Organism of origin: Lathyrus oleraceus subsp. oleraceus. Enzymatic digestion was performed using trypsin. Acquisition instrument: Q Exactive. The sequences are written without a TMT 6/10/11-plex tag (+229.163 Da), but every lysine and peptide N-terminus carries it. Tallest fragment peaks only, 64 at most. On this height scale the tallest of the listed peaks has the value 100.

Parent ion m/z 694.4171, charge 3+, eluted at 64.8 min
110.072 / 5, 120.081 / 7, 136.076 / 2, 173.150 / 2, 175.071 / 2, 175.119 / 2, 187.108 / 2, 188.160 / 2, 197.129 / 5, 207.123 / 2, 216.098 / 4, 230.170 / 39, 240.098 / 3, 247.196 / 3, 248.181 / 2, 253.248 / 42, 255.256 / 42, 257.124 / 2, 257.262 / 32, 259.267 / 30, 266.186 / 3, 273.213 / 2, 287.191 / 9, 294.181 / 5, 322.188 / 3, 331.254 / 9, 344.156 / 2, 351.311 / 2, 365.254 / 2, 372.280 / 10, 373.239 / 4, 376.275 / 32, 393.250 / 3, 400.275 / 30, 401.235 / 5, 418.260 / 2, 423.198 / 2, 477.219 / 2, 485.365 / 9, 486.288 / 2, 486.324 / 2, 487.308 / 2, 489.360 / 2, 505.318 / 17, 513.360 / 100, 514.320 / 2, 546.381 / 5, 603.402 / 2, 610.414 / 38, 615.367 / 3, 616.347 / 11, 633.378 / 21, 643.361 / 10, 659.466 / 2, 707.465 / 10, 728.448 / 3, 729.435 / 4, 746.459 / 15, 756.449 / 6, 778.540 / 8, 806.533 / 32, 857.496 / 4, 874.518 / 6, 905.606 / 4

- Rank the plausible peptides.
  - GLLPPVVSSQQLQEK | 99%

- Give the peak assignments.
  376.275: y1, 505.318: y2, 633.378: y3, 746.459: y4, 874.518: y5, 287.191: b1, 400.275: b2, 513.360: b3, 610.414: b4, 707.465: b5, 806.533: b6, 905.606: b7, 487.308: y2-18, 615.367: y3-18, 616.347: y3-17, 728.448: y4-18, 729.435: y4-17, 857.496: y5-17, 372.280: a2, 485.365: a3, 778.540: a6, 175.071: int SS, 187.108: int VS, 197.129: int PV, 216.098: int SQ, 257.124: int QQ, 294.181: int PPV, 344.156: int SQQ, 393.250: int PPVV, 230.170: tag ion

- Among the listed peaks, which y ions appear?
  y1, y2, y3, y4 and y5.

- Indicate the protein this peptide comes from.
  Malic enzyme (KIW84_070459, A0A9D4ZTM9, Pisum sativum), residues 79 to 93.

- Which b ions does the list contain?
  b1, b2, b3, b4, b5, b6 and b7.